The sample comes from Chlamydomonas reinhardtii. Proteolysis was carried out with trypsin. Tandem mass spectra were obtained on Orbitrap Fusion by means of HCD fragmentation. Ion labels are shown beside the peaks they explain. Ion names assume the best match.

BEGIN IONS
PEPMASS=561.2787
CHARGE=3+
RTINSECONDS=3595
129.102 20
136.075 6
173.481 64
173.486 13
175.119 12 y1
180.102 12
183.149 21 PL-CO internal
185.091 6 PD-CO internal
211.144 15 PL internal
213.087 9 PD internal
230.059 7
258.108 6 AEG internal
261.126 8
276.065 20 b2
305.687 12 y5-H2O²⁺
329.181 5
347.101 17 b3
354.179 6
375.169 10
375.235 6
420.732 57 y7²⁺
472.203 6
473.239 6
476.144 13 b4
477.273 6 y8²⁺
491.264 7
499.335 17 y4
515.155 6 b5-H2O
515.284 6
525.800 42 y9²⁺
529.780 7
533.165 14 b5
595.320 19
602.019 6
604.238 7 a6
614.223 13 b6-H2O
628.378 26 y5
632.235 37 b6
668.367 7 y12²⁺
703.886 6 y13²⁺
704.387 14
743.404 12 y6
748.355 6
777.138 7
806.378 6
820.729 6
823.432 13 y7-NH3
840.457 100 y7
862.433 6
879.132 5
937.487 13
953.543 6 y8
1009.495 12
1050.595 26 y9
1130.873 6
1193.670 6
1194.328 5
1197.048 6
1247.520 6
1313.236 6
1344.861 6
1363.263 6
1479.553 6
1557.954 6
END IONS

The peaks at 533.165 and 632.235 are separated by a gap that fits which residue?
The gap equals 99.070 and corresponds to valine (V), which has a residue mass of 99.068.

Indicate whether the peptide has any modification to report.
Yes, list carbamidomethylation on C1.

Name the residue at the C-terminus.
Arginine [R].

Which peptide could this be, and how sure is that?
C(cam)DAEGVPLPDEPVKR (high, 99%)